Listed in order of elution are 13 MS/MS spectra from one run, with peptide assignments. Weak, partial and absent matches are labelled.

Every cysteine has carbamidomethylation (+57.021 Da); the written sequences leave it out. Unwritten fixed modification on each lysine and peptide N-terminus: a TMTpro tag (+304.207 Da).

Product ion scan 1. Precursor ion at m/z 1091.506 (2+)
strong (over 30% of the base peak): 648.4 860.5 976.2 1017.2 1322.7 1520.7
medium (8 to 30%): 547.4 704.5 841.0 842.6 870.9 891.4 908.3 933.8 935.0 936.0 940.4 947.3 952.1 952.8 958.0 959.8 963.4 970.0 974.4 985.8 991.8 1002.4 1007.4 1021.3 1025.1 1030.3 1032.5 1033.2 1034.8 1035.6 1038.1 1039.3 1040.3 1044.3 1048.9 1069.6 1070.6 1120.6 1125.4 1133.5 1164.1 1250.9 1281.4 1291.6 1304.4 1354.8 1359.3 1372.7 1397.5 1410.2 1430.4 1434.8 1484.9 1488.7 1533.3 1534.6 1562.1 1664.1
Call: LEDNDSAASDPDAETTAR
Match confidence: high, 90%
Molecular formula: C81[13C]7H141N23[15N]2O39
Theoretical neutral mass: 2180.9994 Da
Backbone bonds with an ion: 7 of 17
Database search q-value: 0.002
Protein match: Centrosomal protein of 41 kDa (CEP41, Q9BYV8)
Species: Homo sapiens
Ions assigned: 648.4 is y6; 860.5 is y8 +PD; 1133.5 is y11 +ASD; 1291.6 is y13 +SA; 1520.7 is y15 +ND; 547.4 is b2 +LE; 891.4 is b5 +DND; 1120.6 is b8 +SAA; 1322.7 is b10 +SD; 1534.6 is b12 +PD; 1032.5 is b7-NH3

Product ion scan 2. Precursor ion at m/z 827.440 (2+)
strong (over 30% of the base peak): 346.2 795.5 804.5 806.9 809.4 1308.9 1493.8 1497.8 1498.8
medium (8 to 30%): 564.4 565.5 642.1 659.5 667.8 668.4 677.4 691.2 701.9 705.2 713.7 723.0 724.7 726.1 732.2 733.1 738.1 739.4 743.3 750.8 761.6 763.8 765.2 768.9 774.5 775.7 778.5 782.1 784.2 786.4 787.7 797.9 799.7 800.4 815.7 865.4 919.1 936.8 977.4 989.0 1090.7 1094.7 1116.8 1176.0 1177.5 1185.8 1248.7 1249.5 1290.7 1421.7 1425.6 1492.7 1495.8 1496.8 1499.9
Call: TASLTSAASVDGNR
Match confidence: very high, 99%
Molecular formula: C61[13C]7H117N19[15N]2O26
Theoretical neutral mass: 1652.8654 Da
Backbone bonds with an ion: 7 of 13
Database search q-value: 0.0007
Protein match: Protein NDRG2 (NDRG2, Q9UN36)
Species: Homo sapiens
Ions assigned: 346.2 is y3 +GNR; 977.4 is y10; 1090.7 is y11 +L; 1177.5 is y12 +S; 1248.7 is y13 +A; 564.4 is b3 +TAS; 677.4 is b4 +L; 778.5 is b5 +T; 1094.7 is b9; 1308.9 is b11 +VD; 659.5 is b4-H2O; 1290.7 is b11-H2O; 1249.5 is y13 isotope

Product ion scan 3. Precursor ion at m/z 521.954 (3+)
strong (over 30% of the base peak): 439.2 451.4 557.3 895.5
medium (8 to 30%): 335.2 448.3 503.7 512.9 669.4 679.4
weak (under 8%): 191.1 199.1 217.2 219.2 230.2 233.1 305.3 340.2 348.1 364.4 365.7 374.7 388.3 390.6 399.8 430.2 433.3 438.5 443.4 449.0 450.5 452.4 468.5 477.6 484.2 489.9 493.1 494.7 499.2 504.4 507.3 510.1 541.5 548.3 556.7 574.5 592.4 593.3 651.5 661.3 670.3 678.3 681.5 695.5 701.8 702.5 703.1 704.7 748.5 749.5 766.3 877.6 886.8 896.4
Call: SEASSEFAK
Match confidence: very high, 98%
Molecular formula: C56[13C]14H112N12[15N]4O23
Theoretical neutral mass: 1562.8437 Da
Backbone bonds with an ion: 5 of 8
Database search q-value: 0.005
Protein match: Pre-mRNA-splicing factor ATP-dependent RNA helicase PRP16 (DHX38, Q92620)
Species: Homo sapiens
Ions assigned: 451.4 is y1 +K; 669.4 is y3 +FA; 335.2 is y3++; 399.8 is y4++ +E; 443.4 is y5++ +S; 592.4 is b3 +SEA; 679.4 is b4 +S; 340.2 is b4++; 766.3 is b5 +S; 895.5 is b6 +E; 448.3 is b6++; 557.3 is b8++ +FA; 504.4 is y2-H2O; 661.3 is b4-H2O; 748.5 is b5-H2O; 374.7 is b5-H2O++; 439.2 is b6-H2O++; 512.9 is b7-H2O++; 548.3 is b8-H2O++; 452.4 is y1 isotope; 593.3 is b3 isotope; 670.3 is y3 isotope; 749.5 is b5-H2O isotope; 896.4 is b6 isotope

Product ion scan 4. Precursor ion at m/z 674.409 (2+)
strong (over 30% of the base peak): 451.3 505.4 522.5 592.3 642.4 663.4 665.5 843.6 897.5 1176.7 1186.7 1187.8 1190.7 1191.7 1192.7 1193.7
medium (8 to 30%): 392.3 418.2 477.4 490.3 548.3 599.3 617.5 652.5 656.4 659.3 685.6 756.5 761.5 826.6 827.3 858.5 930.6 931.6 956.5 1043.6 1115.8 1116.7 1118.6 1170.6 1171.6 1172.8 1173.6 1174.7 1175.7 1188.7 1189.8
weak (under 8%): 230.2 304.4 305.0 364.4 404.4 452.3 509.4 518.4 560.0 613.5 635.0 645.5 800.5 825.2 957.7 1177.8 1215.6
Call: SLSAYAK
Match confidence: very high, 99%
Molecular formula: C49[13C]14H104N10[15N]4O17
Theoretical neutral mass: 1346.8055 Da
Backbone bonds with an ion: 6 of 6
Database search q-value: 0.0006
Protein match: Centrosome-associated protein 350 (CEP350, Q5VT06)
Species: Homo sapiens
Ions assigned: 451.3 is y1 +K; 522.5 is y2 +A; 685.6 is y3 +Y; 756.5 is y4 +A; 843.6 is y5 +S; 956.5 is y6 +L; 392.3 is b1 +S; 505.4 is b2 +L; 592.3 is b3 +S; 663.4 is b4 +A; 826.6 is b5 +Y; 897.5 is b6 +A; 645.5 is b4-H2O; 364.4 is a1; 477.4 is a2; 665.5 is precursor-H2O++; 452.3 is y1 isotope; 957.7 is y6 isotope

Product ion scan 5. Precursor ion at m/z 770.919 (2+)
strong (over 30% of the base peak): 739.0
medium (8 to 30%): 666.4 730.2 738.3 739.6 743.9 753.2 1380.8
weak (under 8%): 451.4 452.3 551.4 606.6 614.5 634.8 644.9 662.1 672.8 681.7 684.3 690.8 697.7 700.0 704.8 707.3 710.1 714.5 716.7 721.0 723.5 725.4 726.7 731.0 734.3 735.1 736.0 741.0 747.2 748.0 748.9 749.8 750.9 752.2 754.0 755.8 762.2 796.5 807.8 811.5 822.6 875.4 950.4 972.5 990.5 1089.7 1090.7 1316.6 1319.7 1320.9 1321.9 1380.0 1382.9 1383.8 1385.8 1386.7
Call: FVDNM[Oxidation]YK
Match confidence: high, 90%
Molecular formula: C58[13C]14H111N11[15N]4O19S
Theoretical neutral mass: 1539.8252 Da
Backbone bonds with an ion: 5 of 6
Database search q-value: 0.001
Protein match: G-patch domain and KOW motifs-containing protein (GPKOW, Q92917)
Species: Homo sapiens
Ions assigned: 451.4 is y1 +K; 614.5 is y2 +Y; 875.4 is y4 +NM[Oxidation]; 990.5 is y5 +D; 1089.7 is y6 +V; 452.3 is b1 +F; 551.4 is b2 +V; 666.4 is b3 +D; 1090.7 is b6 +NM[Oxidation]Y; 972.5 is y5-H2O

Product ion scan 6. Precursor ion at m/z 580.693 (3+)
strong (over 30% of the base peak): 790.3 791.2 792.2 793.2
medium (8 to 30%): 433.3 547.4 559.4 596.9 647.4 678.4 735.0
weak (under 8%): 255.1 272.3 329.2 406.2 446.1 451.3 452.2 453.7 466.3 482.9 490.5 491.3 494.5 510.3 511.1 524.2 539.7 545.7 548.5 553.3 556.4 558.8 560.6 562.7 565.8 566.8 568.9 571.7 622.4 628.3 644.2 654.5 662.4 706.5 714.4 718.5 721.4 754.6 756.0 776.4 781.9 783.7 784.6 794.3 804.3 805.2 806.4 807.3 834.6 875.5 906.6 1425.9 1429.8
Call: QKVEVYLPR
Match confidence: high, 90%
Molecular formula: C68[13C]14H136N16[15N]4O20
Theoretical neutral mass: 1739.0591 Da
Backbone bonds with an ion: 8 of 8
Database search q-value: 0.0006
Protein match: Neuroserpin (SERPINI1, Q99574)
Species: Homo sapiens
Ions assigned: 272.3 is y2 +PR; 647.4 is y5 +VYL; 776.4 is y6 +E; 875.5 is y7 +V; 654.5 is y8++ +K; 433.3 is b1 +Q; 482.9 is b3++ +KV; 547.4 is b4++ +E; 596.9 is b5++ +V; 678.4 is b6++ +Y; 735.0 is b7++ +L; 783.7 is b8++ +P; 255.1 is y2-NH3

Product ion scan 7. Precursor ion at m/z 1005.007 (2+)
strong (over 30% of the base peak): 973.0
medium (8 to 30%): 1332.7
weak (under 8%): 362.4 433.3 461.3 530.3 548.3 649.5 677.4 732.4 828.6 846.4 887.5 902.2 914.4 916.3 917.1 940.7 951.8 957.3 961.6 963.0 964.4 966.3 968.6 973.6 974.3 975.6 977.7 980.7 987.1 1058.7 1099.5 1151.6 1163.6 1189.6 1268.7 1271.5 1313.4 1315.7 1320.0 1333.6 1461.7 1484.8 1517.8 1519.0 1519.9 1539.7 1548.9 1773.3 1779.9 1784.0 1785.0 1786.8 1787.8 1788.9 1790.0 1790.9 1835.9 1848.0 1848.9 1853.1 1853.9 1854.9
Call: GVSEPLM[Oxidation]ENGSGAWVR
Match confidence: high, 90%
Molecular formula: C80[13C]7H138N22[15N]2O28S
Theoretical neutral mass: 2008.0009 Da
Backbone bonds with an ion: 6 of 15
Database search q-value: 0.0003
Protein match: Lysosomal alpha-mannosidase (MAN2B1, O00754)
Species: Homo sapiens
Ions assigned: 732.4 is y7; 846.4 is y8 +N; 975.6 is y9 +E; 1332.7 is y12 +PLM[Oxidation]; 1548.9 is y14 +SE; 677.4 is b4; 887.5 is b6 +PL; 1163.6 is b8 +M[Oxidation]E; 433.3 is a2; 649.5 is a4; 1333.6 is y12 isotope

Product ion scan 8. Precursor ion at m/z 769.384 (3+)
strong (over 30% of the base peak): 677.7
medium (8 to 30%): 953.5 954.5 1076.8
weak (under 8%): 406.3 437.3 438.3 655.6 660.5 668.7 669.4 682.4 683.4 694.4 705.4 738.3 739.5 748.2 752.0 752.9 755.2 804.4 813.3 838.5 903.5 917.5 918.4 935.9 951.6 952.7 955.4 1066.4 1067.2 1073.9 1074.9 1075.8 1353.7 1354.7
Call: TFEGVDPQTTSMRDVYR
Match confidence: high, 90%
Molecular formula: C93[13C]7H157N25[15N]2O33S
Theoretical neutral mass: 2305.1333 Da
Backbone bonds with an ion: 5 of 16
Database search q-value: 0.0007
Protein match: Rab GDP dissociation inhibitor alpha (GDI1, P31150)
Species: Homo sapiens
Ions assigned: 437.3 is y3 +VYR; 1353.7 is y11; 677.7 is y11++; 813.3 is y14++ +GVD; 406.3 is b1 +T; 682.4 is b3 +FE; 739.5 is b4 +G; 953.5 is b6 +VD; 935.9 is b14++; 438.3 is y3 isotope; 683.4 is b3 isotope; 954.5 is b6 isotope

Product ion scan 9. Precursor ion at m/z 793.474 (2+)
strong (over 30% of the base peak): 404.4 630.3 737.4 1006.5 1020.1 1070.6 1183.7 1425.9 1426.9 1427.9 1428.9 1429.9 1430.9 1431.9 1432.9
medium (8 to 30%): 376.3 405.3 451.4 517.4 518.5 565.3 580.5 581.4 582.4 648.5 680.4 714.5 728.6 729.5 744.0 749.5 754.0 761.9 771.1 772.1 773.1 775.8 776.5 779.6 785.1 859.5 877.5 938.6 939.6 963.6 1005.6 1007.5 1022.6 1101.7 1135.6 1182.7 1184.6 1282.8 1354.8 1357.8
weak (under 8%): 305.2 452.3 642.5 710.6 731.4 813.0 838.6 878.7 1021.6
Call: VLMTQQPRPVL
Match confidence: high, 90%
Molecular formula: C65[13C]7H125N17[15N]2O18S
Theoretical neutral mass: 1584.9346 Da
Backbone bonds with an ion: 6 of 10
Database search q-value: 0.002
Protein match: H/ACA ribonucleoprotein complex subunit 3 (NOP10, Q9NPE3)
Species: Homo sapiens
Ions assigned: 581.4 is y5; 938.6 is y8 +TQQ; 1182.7 is y10 +LM; 404.4 is b1 +V; 517.4 is b2 +L; 648.5 is b3 +M; 749.5 is b4 +T; 877.5 is b5 +Q; 1005.6 is b6 +Q; 731.4 is b4-H2O; 859.5 is b5-H2O; 376.3 is a1; 405.3 is b1 isotope; 518.5 is b2 isotope

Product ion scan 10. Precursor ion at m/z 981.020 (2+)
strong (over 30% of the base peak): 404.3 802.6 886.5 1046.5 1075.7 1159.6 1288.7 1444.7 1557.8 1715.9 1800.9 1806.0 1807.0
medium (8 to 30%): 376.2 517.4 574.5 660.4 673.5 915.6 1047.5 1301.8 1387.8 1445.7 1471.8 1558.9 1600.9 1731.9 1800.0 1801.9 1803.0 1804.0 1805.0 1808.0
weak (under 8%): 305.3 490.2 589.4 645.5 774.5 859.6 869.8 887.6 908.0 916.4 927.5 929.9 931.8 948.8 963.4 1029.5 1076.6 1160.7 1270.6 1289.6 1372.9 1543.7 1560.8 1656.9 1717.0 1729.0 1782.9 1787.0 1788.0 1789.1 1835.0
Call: VIGVELCPEAVEDAR
Match confidence: very high, 99%
Molecular formula: C78[13C]7H142N20[15N]2O28S
Theoretical neutral mass: 1960.0260 Da
Backbone bonds with an ion: 13 of 14
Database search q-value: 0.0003
Protein match: tRNA (uracil-5-)-methyltransferase homolog A (TRMT2A, Q8IZ69)
Species: Homo sapiens
Ions assigned: 490.2 is y4; 589.4 is y5 +V; 660.4 is y6 +A; 886.5 is y8 +PE; 1046.5 is y9 +C; 1159.6 is y10 +L; 1288.7 is y11 +E; 1387.8 is y12 +V; 1444.7 is y13 +G; 1557.8 is y14 +I; 404.3 is b1 +V; 517.4 is b2 +I; 574.5 is b3 +G; 673.5 is b4 +V; 802.6 is b5 +E; 915.6 is b6 +L; 1075.7 is b7 +C; 1301.8 is b9 +PE; 1372.9 is b10 +A; 1471.8 is b11 +V; 1600.9 is b12 +E; 1715.9 is b13 +D; 1787.0 is b14 +A; 1029.5 is y9-NH3; 1270.6 is y11-H2O; 376.2 is a1; 645.5 is a4; 774.5 is a5; 1047.5 is y9 isotope; 1076.6 is b7 isotope; 1160.7 is y10 isotope; 1289.6 is y11 isotope; 1445.7 is y13 isotope; 1558.9 is y14 isotope; 1717.0 is b13 isotope; 1788.0 is b14 isotope

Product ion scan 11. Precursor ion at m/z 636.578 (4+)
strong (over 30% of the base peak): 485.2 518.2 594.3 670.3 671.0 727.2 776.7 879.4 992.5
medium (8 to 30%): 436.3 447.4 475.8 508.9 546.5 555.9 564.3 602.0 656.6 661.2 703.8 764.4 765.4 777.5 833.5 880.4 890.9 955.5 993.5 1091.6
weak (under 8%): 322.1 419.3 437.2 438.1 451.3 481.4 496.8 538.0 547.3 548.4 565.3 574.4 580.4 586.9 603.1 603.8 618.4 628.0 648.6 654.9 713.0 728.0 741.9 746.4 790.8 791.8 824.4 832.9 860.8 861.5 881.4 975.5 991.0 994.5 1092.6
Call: ENFEHIQHIVIDEAQNFR
Match confidence: very high, 99%
Molecular formula: C107[13C]7H172N30[15N]2O34
Theoretical neutral mass: 2542.2889 Da
Backbone bonds with an ion: 13 of 17
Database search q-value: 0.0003
Protein match: Schlafen family member 11 (SLFN11, Q7Z7L1)
Species: Homo sapiens
Ions assigned: 322.1 is y2 +FR; 436.3 is y3 +N; 564.3 is y4 +Q; 764.4 is y6 +EA; 879.4 is y7 +D; 992.5 is y8 +I; 496.8 is y8++; 1091.6 is y9 +V; 546.5 is y9++; 548.4 is b2 +EN; 824.4 is b4 +FE; 481.4 is b5++ +H; 602.0 is b7++ +IQ; 670.3 is b8++ +H; 727.2 is b9++ +I; 485.2 is b9+++; 776.7 is b10++ +V; 518.2 is b10+++; 555.9 is b11+++ +I; 890.9 is b12++ +D; 594.3 is b12+++; 955.5 is b13++ +E; 419.3 is y3-NH3; 746.4 is y6-H2O; 975.5 is y8-NH3; 437.2 is y3 isotope; 565.3 is y4 isotope; 765.4 is y6 isotope; 880.4 is y7 isotope; 993.5 is y8 isotope; 1092.6 is y9 isotope

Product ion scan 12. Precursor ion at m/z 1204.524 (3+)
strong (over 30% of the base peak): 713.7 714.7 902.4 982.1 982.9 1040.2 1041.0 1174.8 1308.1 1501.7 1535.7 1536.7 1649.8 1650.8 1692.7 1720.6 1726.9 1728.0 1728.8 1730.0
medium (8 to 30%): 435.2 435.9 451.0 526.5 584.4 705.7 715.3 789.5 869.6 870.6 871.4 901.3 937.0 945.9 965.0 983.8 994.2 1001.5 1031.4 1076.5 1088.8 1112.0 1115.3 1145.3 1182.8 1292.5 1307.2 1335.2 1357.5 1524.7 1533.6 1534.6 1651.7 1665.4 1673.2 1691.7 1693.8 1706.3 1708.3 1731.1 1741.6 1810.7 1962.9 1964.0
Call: CFCQVSGYLDDCTCDVETIDRFNNYR
Match confidence: low, 60%
Ions assigned: 869.6 is y6; 902.4 is y14++; 1962.9 is y15 +C; 982.1 is y15++; 1307.2 is y21++; 1534.6 is b10; 1649.8 is b11 +D; 1524.7 is y12-NH3; 584.4 is a2; 435.2 is y3-NH3 or y6++; 1650.8 is b11 isotope; 1964.0 is y15 isotope

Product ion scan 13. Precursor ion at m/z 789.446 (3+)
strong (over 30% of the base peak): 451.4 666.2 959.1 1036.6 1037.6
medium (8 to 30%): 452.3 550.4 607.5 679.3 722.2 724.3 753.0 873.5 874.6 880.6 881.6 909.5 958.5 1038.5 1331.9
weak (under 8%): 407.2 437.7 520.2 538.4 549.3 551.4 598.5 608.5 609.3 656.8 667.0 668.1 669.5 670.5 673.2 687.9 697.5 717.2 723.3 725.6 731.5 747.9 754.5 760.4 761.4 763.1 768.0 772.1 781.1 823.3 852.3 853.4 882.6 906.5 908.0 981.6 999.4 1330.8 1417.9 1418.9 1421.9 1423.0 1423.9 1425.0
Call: LMPNLYPPETIADGVK
Match confidence: very high, 99%
Molecular formula: C96[13C]14H178N20[15N]4O30S
Theoretical neutral mass: 2365.3213 Da
Backbone bonds with an ion: 7 of 15
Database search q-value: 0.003
Protein match: Serine racemase (SRR, Q9GZT4)
Species: Homo sapiens
Ions assigned: 451.4 is y1 +K; 550.4 is y2 +V; 607.5 is y3 +G; 1330.8 is y10; 666.2 is y10++; 549.3 is b2 +LM; 760.4 is b4 +PN; 873.5 is b5 +L; 1036.6 is b6 +Y; 880.6 is b13++; 958.5 is b15++ +GV; 452.3 is y1 isotope; 551.4 is y2 isotope; 608.5 is y3 isotope; 1037.6 is b6 isotope

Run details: The sample derives from Homo sapiens. HEK293T lysate mixed with EGTA, CaCl2, MgCl2 or both, heated 42-62 °C, soluble fraction collected; reduced, alkylated, SP3 cleanup, LysC/trypsin digestion, TMTpro labelling, fractionation; Orbitrap Eclipse LC-MS/MS. Experimental condition: strain: HEK293T; material: cell lysate, soluble fraction after heating; treatment: thermal gradient 42-62 °C (PISA); fraction: 2. Proteolysis: trypsin. MS/MS on Orbitrap Eclipse, fragmentation by CID. Fragment m/z values are accurate only to about 0.5.